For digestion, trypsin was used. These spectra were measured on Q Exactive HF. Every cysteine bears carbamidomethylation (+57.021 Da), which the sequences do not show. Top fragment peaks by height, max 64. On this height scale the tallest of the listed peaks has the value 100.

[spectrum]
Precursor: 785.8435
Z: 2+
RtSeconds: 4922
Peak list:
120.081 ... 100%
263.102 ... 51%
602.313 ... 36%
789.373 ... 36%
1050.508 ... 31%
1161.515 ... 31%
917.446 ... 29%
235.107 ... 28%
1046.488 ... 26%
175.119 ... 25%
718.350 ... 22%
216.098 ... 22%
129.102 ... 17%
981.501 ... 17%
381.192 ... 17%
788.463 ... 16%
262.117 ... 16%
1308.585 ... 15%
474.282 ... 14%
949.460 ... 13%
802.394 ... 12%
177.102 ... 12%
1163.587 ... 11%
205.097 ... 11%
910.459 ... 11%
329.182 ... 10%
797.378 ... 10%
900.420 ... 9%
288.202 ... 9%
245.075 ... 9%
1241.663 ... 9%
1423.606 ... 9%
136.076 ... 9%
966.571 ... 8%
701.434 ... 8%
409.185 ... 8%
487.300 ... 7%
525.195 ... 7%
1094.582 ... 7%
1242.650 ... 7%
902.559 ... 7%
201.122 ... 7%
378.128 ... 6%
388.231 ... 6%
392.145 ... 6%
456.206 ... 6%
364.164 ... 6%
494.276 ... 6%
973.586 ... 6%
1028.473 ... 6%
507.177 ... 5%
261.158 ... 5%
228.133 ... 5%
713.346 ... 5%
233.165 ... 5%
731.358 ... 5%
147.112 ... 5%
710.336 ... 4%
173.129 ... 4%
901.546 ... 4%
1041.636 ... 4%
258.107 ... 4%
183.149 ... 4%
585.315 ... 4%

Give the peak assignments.
175.119 y1 +R, 288.202 y2 +L, 474.282 y3 +W, 718.350 y5 +DE, 917.446 y7 +QA, 1046.488 y8 +E, 1161.515 y9 +D, 1308.585 y10 +F, 1423.606 y11 +D, 263.102 b2 +FD, 525.195 b4 +FD, 585.315 y4-H2O, 900.420 y7-NH3, 1028.473 y8-H2O, 235.107 a2, 245.075 internal-DE, 258.107 internal-EQ, 378.128 internal-DFD, 392.145 internal-FDE, 120.081 immonium F

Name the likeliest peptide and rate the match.
FDFDEQADEWLR
Assignment confidence: 0.99
Competing matches: none in contention
Looks chimeric with: GFGFITFAEPGSVDK/2 at m/z 786.39, with 147.112 y1, 205.097 b2, 262.117 b3, 409.185 b4, 602.313 y6, 731.358 y7, 802.394 y8, 949.460 y9, 1050.508 y10, 1163.587 y11